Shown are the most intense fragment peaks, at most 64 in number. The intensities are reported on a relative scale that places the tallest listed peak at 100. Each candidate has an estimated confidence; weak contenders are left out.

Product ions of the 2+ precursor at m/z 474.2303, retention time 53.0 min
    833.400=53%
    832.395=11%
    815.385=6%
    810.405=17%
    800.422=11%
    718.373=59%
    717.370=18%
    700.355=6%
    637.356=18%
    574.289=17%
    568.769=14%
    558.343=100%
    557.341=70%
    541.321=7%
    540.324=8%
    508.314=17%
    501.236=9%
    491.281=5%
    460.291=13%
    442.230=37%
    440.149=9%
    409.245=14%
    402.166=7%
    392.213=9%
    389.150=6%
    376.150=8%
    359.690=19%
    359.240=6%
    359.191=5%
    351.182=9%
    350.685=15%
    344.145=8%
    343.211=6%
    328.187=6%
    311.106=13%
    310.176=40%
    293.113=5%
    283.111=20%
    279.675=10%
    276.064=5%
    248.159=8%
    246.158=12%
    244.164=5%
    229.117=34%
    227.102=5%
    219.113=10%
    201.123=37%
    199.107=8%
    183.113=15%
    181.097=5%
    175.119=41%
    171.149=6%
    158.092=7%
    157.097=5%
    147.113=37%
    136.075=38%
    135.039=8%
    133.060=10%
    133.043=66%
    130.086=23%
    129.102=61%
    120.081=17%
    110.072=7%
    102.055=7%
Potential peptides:
- M(+15.99)YEVVYK | firm
Calculated mass: 946.4470 Da; Intensity explained: 32%; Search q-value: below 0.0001; Taxon: Mus musculus; Measured neutral mass: 946.446 Da
Fragment annotation: 102.055 is imm(E); 129.102 is y1-H2O; 130.086 is y1-NH3; 136.075 is imm(Y); 147.113 is y1; 283.111 is a2; 310.176 is y2; 311.106 is b2; 328.187 is internal EVV; 376.150 is b3-CH4SO; 409.245 is y3; 440.149 is b3; 442.230 is p-CH4SO++; 491.281 is y4-NH3; 508.314 is y4; 574.289 is b5-CH4SO; 637.356 is y5; 800.422 is y6

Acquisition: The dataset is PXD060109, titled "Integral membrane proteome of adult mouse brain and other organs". The sample was prepared from Mus musculus. Sample conditions: genotype: wild type; material: forebrain; extract: integral membrane fraction (carbonate-extracted); time: adult. Digestion was done with trypsin.